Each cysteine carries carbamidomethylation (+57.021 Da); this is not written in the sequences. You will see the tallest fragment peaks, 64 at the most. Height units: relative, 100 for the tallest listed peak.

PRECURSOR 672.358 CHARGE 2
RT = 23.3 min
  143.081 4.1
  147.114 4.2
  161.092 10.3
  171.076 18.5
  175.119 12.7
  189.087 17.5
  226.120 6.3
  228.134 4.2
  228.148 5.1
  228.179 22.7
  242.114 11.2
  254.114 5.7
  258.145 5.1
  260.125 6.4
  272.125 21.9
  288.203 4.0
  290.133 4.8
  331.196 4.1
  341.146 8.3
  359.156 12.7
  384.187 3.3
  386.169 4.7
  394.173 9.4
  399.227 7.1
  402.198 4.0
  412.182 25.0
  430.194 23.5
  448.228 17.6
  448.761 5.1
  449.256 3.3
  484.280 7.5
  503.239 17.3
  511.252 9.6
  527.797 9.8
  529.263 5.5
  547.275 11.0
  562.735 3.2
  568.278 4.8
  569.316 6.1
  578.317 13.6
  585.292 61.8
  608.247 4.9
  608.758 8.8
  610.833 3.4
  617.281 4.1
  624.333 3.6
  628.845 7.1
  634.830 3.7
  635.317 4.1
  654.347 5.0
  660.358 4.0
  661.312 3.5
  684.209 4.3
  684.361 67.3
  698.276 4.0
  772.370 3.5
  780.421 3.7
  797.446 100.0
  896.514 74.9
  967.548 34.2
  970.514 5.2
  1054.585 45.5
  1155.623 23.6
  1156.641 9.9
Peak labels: 175.119 (y1 +R); 288.203 (y2 +L); 448.228 (y3 +C); 585.292 (y4 +H); 684.361 (y5 +V); 797.446 (y6 +I); 399.227 (y6^2); 896.514 (y7 +V); 448.761 (y7^2); 967.548 (y8 +A); 484.280 (y8^2); 1054.585 (y9 +S); 527.797 (y9^2); 1155.623 (y10 +T); 578.317 (y10^2); 628.845 (y11^2 +T); 189.087 (b2 +ST); 290.133 (b3 +T); 547.275 (b6 +SAV); 660.358 (b7 +I); 780.421 (y6-NH3); 569.316 (y10-H2O^2); 171.076 (b2-H2O); 272.125 (b3-H2O); 359.156 (b4-H2O); 430.194 (b5-H2O); 529.263 (b6-H2O); 161.092 (a2); 242.114 (int(TSA-H2O)); 258.145 (int(SAV)); 260.125 (int(TSA))
Sequences that fit:
* STTSAVIVHCLR (almost certain, 99%)
Chemical formula: C56H98N18O18S; Intensity explained: 75%; Cleavages seen: 11 of 11; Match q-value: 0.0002; Taxon: Equus caballus; Precursor neutral mass: 1342.701 Da

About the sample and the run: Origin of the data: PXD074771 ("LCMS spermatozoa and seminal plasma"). The sample derives from Equus caballus. Recorded for this sample: material: spermatozoa (semen pellet). The proteins underwent trypsin digestion. Instrument: Q Exactive HF; fragmentation: HCD.